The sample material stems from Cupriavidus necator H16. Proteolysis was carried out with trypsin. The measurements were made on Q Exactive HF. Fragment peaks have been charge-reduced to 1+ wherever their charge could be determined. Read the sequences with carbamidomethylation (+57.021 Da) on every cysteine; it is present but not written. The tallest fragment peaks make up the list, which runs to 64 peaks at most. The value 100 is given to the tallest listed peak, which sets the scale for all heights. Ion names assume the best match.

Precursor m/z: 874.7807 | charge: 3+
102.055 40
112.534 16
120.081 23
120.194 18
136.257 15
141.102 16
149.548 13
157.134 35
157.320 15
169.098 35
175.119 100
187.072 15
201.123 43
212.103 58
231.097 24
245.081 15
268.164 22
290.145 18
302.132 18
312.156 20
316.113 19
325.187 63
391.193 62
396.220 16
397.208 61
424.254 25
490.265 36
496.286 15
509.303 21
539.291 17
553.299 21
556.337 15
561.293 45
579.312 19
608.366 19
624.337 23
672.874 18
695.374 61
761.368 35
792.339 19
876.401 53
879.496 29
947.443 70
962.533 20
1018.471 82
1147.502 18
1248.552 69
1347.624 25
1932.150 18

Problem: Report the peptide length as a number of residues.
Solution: Residues: 26.

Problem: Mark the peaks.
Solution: y1 at 175.12 | y2 at 290.15 | y3 at 391.19 | y4 at 490.27 | y5 at 561.29 | y7 at 761.37 | y8 at 876.40 | y9 at 947.44 | y10 at 1018.47 | y11 at 1147.50 | y12 at 1248.55 | y13 at 1347.62 | b4 at 396.22 | b5 at 509.30 | b6 at 608.37 | b9 at 879.50 | a2 at 157.13 | int VT at 201.12 | int PN at 212.10 | int TE at 231.10 | int PAV at 268.16 | int TEA at 302.13 | int ADE at 316.11 | int LPN at 325.19 | int PNLV at 424.25 | immonium E at 102.06

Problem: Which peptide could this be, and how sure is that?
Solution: ALPNLVEAAPAVEVTEAADEAAVTDR
How sure: 0.99

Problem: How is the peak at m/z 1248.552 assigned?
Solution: What appears at m/z 1248.552 is y12, namely the last 12 residues (TEAADEAAVTDR), charge 1+.

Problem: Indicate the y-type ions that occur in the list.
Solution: y1, y2, y3, y4, y5, y7, y8, y9, y10, y11, y12 and y13.

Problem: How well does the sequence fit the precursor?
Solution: The m/z calculates to 874.7801, so the error is +0.7 ppm.

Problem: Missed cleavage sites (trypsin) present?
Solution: No missed cleavages.